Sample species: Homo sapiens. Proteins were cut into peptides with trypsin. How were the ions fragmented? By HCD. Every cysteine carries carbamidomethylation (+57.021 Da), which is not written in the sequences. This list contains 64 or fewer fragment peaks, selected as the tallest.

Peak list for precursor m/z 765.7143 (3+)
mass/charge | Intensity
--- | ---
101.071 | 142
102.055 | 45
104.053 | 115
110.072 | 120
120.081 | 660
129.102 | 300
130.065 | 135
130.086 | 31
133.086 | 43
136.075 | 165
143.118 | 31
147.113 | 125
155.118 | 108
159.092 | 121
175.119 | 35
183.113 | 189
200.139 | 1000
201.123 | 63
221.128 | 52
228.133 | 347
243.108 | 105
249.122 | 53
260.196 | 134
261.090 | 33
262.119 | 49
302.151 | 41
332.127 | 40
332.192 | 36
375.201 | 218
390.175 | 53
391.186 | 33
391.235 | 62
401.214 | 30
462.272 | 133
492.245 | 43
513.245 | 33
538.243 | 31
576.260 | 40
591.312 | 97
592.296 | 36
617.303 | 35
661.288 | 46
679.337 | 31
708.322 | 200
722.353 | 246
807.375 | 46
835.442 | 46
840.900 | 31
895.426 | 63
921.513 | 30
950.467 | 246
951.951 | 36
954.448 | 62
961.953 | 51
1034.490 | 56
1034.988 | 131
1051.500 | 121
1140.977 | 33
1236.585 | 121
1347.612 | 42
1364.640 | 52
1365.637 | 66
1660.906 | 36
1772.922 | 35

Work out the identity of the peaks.
147.113 y(1), 260.196 y(2), 391.235 y(3), 462.272 y(4), 591.312 y(5), 722.353 y(6), 835.442 y(7), 950.467 y(8), 1051.500 y(9), 1236.585 y(11), 1364.640 y(12), 1034.490 y(17) 2+, 228.133 b(2), 375.201 b(3), 617.303 b(5), 129.102 y(1)-H2O, 130.086 y(1)-NH3, 1347.612 y(12)-NH3, 895.426 y(15)-NH3 2+, 951.951 y(16)-H2O 2+, 200.139 a(2), 243.108 internal-NQ, 261.090 internal-ME, 262.119 internal-FN, 332.127 internal-MEA, 390.175 internal-FNQ, 101.071 Imm-Q, 102.055 Imm-E, 104.053 Imm-M, 120.081 Imm-F, 159.092 Imm-W, 1034.988 y(17) 2+ isotope, 1365.637 y(12) isotope

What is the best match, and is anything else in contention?
NLFNQWKQNATDIMEAMLK - 99%

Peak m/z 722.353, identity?
m/z 722.353 = y(6); the last 6 residues (MEAMLK), charge 1+.

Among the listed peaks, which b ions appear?
b2, b3 and b5.